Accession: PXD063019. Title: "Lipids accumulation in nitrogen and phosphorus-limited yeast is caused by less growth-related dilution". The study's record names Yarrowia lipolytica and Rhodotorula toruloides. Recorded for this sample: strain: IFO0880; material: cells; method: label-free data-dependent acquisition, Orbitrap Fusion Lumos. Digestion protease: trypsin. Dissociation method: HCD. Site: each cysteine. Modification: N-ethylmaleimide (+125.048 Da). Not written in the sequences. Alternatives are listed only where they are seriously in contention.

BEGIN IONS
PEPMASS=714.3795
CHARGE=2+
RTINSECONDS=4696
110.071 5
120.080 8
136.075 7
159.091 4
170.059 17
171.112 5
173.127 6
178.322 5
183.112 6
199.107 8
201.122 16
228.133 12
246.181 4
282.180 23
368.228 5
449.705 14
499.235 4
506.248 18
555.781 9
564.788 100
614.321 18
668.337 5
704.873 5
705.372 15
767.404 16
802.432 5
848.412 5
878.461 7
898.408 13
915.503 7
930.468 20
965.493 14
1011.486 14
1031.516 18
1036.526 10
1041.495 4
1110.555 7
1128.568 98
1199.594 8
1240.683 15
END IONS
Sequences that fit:
#1 LSVPTYGDLNHLV - 99%
Chemical formula: C65H102N16O20 | Calculated mass: 1426.7456 Da | Precursor mass error: -0.8 ppm | Share of listed intensity explained: 68% | Bonds covered: 6 of 12 | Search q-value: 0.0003 | Peptide ends: one end was not made by the enzyme | Order not fixed by the main ion series: L1-S2, G7-N10, H11-V13
Matched peaks: 368.228 = y3, 767.404 = y7, 930.468 = y8, 1031.516 = y9, 1128.568 = y10, 564.788 = y10²⁺, 614.321 = y11²⁺, 201.122 = b2, 1110.555 = y10-H2O, 555.781 = y10-H2O²⁺, 183.112 = b2-H2O, 282.180 = b3-H2O, 173.127 = a2, 705.372 = prec-H2O²⁺, 171.112 = internal PT-CO, 199.107 = internal PT, 228.133 = internal LN, 110.071 = H immonium, 136.075 = Y immonium